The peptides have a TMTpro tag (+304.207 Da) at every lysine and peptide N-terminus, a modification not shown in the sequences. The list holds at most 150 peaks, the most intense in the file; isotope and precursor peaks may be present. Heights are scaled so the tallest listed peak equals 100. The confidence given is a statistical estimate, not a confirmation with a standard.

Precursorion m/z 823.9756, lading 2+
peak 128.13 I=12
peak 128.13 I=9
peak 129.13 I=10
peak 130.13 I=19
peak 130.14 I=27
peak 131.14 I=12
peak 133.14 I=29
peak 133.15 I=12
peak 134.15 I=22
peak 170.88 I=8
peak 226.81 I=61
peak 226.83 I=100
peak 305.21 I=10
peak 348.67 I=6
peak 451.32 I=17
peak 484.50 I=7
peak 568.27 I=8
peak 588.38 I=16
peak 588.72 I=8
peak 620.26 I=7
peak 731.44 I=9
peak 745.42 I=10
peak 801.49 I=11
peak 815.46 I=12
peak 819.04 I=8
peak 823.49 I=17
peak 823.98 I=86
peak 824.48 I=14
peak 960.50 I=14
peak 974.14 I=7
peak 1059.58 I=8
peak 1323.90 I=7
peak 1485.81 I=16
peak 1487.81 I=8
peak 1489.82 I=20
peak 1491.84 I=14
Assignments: 451.32 is y1 +K; 588.38 is y2 +H; 801.49 is y4 +NV; 731.44 is b4; 960.50 is b6 +DN; 1059.58 is b7 +V; 815.46 is prec-NH3^2; 823.98 is prec^2; 305.21 is cleaved tag; 128.13 is tag reporter; 128.13 is tag reporter; 129.13 is tag reporter; 130.13 is tag reporter; 130.14 is tag reporter; 131.14 is tag reporter; 133.14 is tag reporter; 133.15 is tag reporter; 134.15 is tag reporter; 824.48 is prec^2 isotope
Leading candidate: NAQLDNVHK [confident]
Molecular formula: C59[13C]14H121N17[15N]4O21; Theoretical neutral mass: 1645.9397 Da; Share of listed intensity explained: 53%; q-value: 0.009; Protein match: Fused isobutyryl-CoA mutase (icmF, Q6MLZ8); Organism: Bdellovibrio bacteriovorus; Observed mass: 1645.937 Da; Residues whose order the peaks leave open: N1-L4

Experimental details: The sample originates from Bdellovibrio bacteriovorus HD100. Digestion: trypsin. The measurements were made on Orbitrap Fusion Lumos.